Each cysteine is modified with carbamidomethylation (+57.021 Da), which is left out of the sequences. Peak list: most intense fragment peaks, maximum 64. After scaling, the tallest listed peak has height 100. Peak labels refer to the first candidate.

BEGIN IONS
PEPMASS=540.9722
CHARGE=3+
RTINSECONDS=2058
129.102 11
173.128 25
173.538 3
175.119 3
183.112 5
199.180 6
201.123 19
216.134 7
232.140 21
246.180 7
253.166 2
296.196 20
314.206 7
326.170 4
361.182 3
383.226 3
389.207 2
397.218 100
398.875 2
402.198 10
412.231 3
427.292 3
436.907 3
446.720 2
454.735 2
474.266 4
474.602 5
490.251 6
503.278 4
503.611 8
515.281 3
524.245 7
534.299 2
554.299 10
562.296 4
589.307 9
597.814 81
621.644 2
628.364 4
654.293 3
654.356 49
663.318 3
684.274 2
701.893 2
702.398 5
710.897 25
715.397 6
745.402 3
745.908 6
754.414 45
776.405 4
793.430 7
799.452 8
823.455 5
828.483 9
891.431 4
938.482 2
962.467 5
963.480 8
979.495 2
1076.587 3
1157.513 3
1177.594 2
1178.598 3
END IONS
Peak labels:
- y1, 175.119
- y2, 232.140
- y3, 361.182
- y4, 524.245
- y6, 793.430
- y6 2+, 397.218
- y7 2+, 454.735
- y8, 979.495
- y8 2+, 490.251
- y9 2+, 554.299
- y10 2+, 597.814
- y11 2+, 654.356
- y12 2+, 710.897
- y12 3+, 474.266
- y13 2+, 754.414
- y13 3+, 503.278
- b2, 201.123
- b3, 314.206
- b4, 427.292
- b8, 828.483
- y5-NH3, 663.318
- y6-NH3, 776.405
- y7-NH3, 891.431
- y8-NH3, 962.467
- y10-NH3, 1177.594
- y12-H2O 2+, 701.893
- y13-H2O 2+, 745.402
- y13-NH3 2+, 745.908
- b2-H2O, 183.112
- b3-H2O, 296.196
- a2, 173.128
- internal SK, 216.134
- internal SKAD, 402.198
- internal IRYE, 562.296
- y12 3+ isotope, 474.602
- y10-NH3 isotope, 1178.598
Best candidate: ISLISKADIRYEGR
Reliability: secure, 99%
Modified residues: none; Mass error: -2.9 ppm; Explained intensity: 81%; Bonds covered: 12 of 13; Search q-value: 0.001; Neutral mass: 1619.895 Da; Residues whose order the peaks leave open: I9-R10

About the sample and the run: Proteins were cut into peptides with trypsin. What were the spectra measured on? Orbitrap Fusion.